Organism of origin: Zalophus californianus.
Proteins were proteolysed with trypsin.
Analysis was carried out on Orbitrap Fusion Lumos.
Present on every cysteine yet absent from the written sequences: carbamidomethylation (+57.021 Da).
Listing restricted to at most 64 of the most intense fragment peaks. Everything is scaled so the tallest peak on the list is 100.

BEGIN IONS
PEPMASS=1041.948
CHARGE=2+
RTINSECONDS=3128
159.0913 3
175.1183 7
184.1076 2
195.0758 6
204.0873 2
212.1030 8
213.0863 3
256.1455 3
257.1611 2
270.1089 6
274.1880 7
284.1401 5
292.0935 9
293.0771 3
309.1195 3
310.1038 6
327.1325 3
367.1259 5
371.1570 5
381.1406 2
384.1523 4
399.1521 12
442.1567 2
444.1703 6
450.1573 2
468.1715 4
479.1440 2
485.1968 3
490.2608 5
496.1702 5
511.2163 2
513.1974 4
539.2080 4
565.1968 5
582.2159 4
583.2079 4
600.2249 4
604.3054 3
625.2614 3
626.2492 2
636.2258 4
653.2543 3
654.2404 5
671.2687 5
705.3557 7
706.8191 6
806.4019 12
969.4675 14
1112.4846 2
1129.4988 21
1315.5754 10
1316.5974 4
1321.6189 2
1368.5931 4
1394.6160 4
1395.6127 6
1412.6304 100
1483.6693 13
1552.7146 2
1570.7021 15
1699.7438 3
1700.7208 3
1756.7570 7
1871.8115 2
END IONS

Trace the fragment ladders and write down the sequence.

Precursor: m/z 1041.948; charge: 2+; neutral mass: 2081.881 Da.

Stepping through the y ions from the C-terminus, beginning from water plus a proton (19.018):
y1 175.1183: +156.1005 = R
y2 274.1880: +99.0697 = V
y4 490.2608: +216.0728 = possibly D + T, or E + S
y5 604.3054: +114.0446 = N
y6 705.3557: +101.0503 = T
y7 806.4019: +101.0462 = T
y8 969.4675: +163.0656 = Y
y9 1129.4988: +160.0313 = C(+57.02)
y10 1315.5754: +186.0766 = W
y11 1412.6304: +97.0550 = P
y12 1483.6693: +71.0389 = A
y13 1570.7021: +87.0328 = S
y14 1699.7438: +129.0417 = E
y15 1756.7570: +57.0132 = G
MH+ exceeds the last y ion by 326.13, corresponding to perhaps Y + Y

b ladder as read from the N-terminus, with a proton (1.007) as the base:
b2 212.1030: +211.0957 = possibly N + P
b3 327.1325: +115.0295 = D
b4 384.1523: +57.0198 = G
b5 513.1974: +129.0451 = E
b6 600.2249: +87.0275 = S
b7 671.2687: +71.0438 = A

Combined: (211.0957 Da)DGESAPWCYTTN(216.0728 Da)VR. These steps give only the mass of each gap.

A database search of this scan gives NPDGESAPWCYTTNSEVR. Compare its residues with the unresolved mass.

- NP: calculated 211.096, observed 211.0957
- SE: calculated 216.075, observed 216.0728
The whole peptide comes to 2081.875 Da, against 2081.881 measured.

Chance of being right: 99%
Fragment assignments:
1412.6304,y11
1129.4988,y9
1570.7021,y13
969.4675,y8
1483.6693,y12
806.4019,y7
399.1521,PDGE internal
1315.5754,y10
212.1030,b2
274.1880,y2
175.1183,y1
1756.7570,y15
705.3557,y6
444.1703,PWC internal
1395.6127,y11-NH3
270.1089,PDG internal
706.8191,y11²⁺
310.1038,b3-NH3
195.0758,b2-NH3
490.2608,y4
367.1259,b4-NH3
496.1702,b5-NH3
654.2404,b7-NH3
671.2687,b7
284.1401,PW internal
1394.6160,y11-H2O
513.1974,b5
582.2159,b6-H2O
384.1523,b4
600.2249,b6
583.2079,b6-NH3
309.1195,b3-H2O
213.0863,PD internal
653.2543,b7-H2O
604.3054,y5
159.0913,imm. W
256.1455,PW-CO internal
327.1325,b3
1699.7438,y14
485.1968,a5
184.1076,a2
257.1611,y2-NH3